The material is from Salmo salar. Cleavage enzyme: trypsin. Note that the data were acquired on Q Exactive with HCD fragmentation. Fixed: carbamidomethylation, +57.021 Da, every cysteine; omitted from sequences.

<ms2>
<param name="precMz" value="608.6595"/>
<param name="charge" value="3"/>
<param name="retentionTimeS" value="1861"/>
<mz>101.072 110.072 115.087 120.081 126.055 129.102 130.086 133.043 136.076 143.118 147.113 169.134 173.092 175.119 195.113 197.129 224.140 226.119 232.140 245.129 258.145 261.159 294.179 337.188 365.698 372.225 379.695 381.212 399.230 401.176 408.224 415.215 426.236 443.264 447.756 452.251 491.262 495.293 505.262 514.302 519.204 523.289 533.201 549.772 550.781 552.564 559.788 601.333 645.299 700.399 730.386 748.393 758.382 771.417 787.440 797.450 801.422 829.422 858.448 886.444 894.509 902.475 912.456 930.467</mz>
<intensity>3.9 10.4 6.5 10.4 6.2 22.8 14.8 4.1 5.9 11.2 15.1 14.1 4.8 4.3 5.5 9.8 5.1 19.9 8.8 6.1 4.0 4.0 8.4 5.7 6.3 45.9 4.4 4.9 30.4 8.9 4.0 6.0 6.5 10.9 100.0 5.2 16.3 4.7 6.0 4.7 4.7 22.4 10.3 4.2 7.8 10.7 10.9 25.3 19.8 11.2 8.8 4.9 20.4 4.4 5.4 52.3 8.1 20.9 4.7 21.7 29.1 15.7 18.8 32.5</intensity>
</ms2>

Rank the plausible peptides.
DERPFIATPPVSAAPQK
ID confidence: near certain

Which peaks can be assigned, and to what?
mz,ion
101.072,Imm-Q
120.081,Imm-F
129.102,y1-H2O
130.086,y1-NH3
147.113,y1
169.134,internal PV-CO
173.092,internal AT
195.113,internal PP
197.129,internal PV
226.119,internal PQ
245.129,internal PF
258.145,y2-NH3
261.159,internal FI
294.179,internal PPV
372.225,y3
379.695,b6^2
381.212,internal PPVS
399.230,y8^2
401.176,b3
415.215,b7^2
426.236,y4-NH3
443.264,y4
447.756,y9^2
452.251,internal PPVSA
505.262,b9-H2O^2
514.302,y5
523.289,internal PPVSAA
601.333,y6
645.299,b5
700.399,y7
730.386,a6
758.382,b6
797.450,y8
801.422,a7
829.422,b7
894.509,y9
902.475,a8
912.456,b8-H2O
930.467,b8

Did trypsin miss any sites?
Count: 0.

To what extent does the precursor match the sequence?
The calculated m/z is 608.6599, so the error is -0.6 ppm.